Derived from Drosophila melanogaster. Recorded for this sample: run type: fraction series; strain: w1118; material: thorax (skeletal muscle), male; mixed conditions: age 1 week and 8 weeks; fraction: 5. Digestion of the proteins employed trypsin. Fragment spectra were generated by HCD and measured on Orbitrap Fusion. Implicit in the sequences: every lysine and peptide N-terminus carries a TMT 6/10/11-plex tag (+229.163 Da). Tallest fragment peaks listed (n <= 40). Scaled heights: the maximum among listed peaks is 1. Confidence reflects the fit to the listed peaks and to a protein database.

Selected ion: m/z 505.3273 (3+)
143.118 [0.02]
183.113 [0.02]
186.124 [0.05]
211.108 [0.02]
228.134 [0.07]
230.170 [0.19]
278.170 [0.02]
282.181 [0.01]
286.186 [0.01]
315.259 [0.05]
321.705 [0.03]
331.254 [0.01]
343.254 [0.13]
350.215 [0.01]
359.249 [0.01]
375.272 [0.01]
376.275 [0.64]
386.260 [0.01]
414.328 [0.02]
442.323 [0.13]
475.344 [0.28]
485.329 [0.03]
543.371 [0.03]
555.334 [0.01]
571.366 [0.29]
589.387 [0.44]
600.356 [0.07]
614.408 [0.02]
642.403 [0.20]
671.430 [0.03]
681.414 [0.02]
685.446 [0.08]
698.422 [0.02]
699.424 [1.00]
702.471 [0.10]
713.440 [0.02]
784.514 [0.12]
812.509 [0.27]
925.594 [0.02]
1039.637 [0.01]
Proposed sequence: LVEAGILNVK
Confidence: 99%
Elemental formula: C64[13C]8H126N14[15N]2O18
Theoretical neutral mass: 1512.9645 Da
Mass error: -2.9 ppm
Intensity explained: 92%
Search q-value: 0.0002
Organism: Drosophila melanogaster
Order taken from the database: none
Ion assignments:
ion	m/z
b5+	699.424
y1+	376.275
y3+	589.387
b3+	571.366
y2+	475.344
b6+	812.509
b4+	642.403
tag ion	230.170
b1+	343.254
b2+	442.323
a6+	784.514
y4+	702.471
y4-NH3+	685.446
internal-LN	228.134
a1+	315.259
a3+	543.371
a5+	671.430
b7+	925.594
a4+	614.408
a2+	414.328
b5-H2O+	681.414
y1-NH3+	359.249
b8+	1039.637